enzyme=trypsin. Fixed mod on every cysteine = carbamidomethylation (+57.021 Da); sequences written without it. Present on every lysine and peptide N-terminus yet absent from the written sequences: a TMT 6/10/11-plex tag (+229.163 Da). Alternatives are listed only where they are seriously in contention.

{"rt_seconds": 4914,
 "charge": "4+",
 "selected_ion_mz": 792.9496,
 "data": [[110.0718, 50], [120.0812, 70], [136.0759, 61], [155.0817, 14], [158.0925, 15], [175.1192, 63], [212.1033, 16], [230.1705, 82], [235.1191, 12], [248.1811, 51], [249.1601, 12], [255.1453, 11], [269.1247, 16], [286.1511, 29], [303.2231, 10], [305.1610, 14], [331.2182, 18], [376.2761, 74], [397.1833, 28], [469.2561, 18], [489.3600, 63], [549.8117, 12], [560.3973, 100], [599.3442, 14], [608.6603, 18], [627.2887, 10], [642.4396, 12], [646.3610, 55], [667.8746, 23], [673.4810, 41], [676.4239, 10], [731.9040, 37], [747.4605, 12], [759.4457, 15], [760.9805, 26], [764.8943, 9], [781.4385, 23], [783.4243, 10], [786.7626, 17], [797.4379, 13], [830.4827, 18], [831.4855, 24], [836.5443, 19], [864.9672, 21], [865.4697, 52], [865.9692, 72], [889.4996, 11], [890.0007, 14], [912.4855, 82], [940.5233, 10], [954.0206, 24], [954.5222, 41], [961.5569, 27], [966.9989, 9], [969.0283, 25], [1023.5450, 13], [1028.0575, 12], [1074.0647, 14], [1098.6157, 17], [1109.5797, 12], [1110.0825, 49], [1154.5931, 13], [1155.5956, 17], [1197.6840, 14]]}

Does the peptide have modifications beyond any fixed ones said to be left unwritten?
No, none.

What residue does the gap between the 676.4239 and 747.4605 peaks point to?
It works out to 71.0366, which fits alanine (A) (residue mass 71.0371).

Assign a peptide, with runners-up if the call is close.
SVFLAVDHVHQVFDLPGGGQYIALK, 0.99

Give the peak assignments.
{"110.0718": "imm. H", "120.0812": "imm. F", "136.0759": "imm. Y", "155.0817": "internal PG", "212.1033": "internal PGG", "230.1705": "tag ion", "269.1247": "internal PGGG", "376.2761": "y(1)", "397.1833": "internal PGGGQ", "489.3600": "y(2)", "549.8117": "b(8)++", "560.3973": "y(3)", "599.3442": "b(9)++", "608.6603": "b(14)+++", "646.3610": "b(15)+++", "667.8746": "b(10)++", "673.4810": "y(4)", "676.4239": "b(4)", "731.9040": "b(11)++", "747.4605": "b(5)", "781.4385": "b(12)++", "836.5443": "y(5)", "912.4855": "b(14)++", "961.5569": "b(7)", "969.0283": "b(15)++", "1098.6157": "b(8)", "1197.6840": "b(9)"}

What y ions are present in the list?
y1, y2, y3, y4 and y5.

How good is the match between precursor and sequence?
Computed m/z 792.9457, giving +4.9 ppm error.

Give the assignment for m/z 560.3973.
The ion y(3) gives the peak at m/z 560.3973; it corresponds to the last 3 residues (ALK), charge 1+.